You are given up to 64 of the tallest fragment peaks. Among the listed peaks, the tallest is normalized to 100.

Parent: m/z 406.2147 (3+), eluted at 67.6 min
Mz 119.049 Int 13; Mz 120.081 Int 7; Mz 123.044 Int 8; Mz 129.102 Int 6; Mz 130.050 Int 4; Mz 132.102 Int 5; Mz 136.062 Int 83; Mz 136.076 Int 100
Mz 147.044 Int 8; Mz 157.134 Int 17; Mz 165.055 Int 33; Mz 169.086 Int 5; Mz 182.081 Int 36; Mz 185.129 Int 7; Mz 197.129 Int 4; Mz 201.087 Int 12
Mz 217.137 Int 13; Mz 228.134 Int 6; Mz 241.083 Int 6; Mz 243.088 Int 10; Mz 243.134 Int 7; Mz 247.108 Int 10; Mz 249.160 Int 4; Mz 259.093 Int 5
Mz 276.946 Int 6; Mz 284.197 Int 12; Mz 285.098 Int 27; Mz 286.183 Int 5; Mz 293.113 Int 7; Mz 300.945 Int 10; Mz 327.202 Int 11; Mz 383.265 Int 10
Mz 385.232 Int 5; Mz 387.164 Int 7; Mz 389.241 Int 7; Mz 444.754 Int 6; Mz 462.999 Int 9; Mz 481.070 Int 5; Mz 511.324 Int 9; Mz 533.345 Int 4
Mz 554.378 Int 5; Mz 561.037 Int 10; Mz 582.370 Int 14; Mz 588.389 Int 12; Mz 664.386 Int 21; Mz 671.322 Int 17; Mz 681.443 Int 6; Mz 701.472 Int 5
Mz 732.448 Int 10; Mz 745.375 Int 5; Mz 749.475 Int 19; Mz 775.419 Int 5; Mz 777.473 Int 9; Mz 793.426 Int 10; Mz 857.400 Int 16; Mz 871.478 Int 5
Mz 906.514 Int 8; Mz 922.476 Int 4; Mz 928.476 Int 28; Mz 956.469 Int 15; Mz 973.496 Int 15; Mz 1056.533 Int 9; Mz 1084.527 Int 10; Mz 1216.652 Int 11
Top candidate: KKYLMIEEY [almost certain, 99%]
Chemical formula: C57H89N11O16S
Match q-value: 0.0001
From protein: BAG family molecular chaperone regulator 3 (BAG3, O95817)
Peaks accounted for: y1 = 182.08, b2(2+) = 129.10, b4 = 533.35, b5 = 664.39, b6 = 777.47, b6(2+) = 389.24, b7 = 906.51, y2-18 = 293.11, b7-18(2+) = 444.75, a6 = 749.48, imm Y = 136.08

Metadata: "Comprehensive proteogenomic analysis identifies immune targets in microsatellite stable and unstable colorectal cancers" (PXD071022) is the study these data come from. The biological source of the sample is Homo sapiens. The sample: material: primary tumor tissue (colon); clinical group: colorectal adenocarcinoma; extract: HLA class I peptides (W6/32 immunoprecipitation). Digestion protocol: none (no protease). MS/MS acquired on Orbitrap Ascend.